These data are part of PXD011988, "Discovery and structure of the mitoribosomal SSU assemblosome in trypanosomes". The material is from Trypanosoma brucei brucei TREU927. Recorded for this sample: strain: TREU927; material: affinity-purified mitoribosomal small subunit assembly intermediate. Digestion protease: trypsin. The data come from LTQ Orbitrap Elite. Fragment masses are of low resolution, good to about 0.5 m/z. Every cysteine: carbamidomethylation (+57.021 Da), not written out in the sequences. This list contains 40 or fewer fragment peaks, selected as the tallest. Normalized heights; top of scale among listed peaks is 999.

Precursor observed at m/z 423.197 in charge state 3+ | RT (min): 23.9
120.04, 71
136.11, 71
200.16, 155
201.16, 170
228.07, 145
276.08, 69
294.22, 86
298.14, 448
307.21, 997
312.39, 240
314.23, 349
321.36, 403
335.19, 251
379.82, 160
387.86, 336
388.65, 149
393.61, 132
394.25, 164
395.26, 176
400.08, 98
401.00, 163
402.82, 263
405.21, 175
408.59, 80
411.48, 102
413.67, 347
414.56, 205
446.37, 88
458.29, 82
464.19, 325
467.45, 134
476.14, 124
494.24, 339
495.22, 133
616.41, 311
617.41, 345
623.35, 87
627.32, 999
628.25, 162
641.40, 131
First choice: EHNIFYEMGK
Chance of being right: 90%
Chemical formula: C57H82N14O17S; Matched intensity: 48%; Bonds covered: 4 of 9; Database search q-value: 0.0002; Protein match: RNA editing associated helicase 2 (REH2, Q581T1); Measured neutral mass: 1266.569 Da
Peak annotations:
120.04, 71 (Imm-F)
136.11, 71 (Imm-Y)
200.16, 155 (n/a)
201.16, 170 (n/a)
228.07, 145 (n/a)
276.08, 69 (n/a)
294.22, 86 (n/a)
298.14, 448 (n/a)
307.21, 997 (n/a)
312.39, 240 (b5-H2O++)
314.23, 349 (y5++)
321.36, 403 (b5++)
335.19, 251 (y3)
379.82, 160 (n/a)
387.86, 336 (y6++)
388.65, 149 (n/a)
393.61, 132 (n/a)
394.25, 164 (n/a)
395.26, 176 (n/a)
400.08, 98 (n/a)
401.00, 163 (n/a)
402.82, 263 (b6++)
405.21, 175 (n/a)
408.59, 80 (n/a)
411.48, 102 (n/a)
413.67, 347 (n/a)
414.56, 205 (n/a)
446.37, 88 (n/a)
458.29, 82 (b7-H2O++)
464.19, 325 (y4)
467.45, 134 (b7++)
476.14, 124 (b4-H2O)
494.24, 339 (b4)
495.22, 133 (b4 isotope)
616.41, 311 (n/a)
617.41, 345 (n/a)
623.35, 87 (n/a)
627.32, 999 (y5)
628.25, 162 (y5 isotope)
641.40, 131 (b5)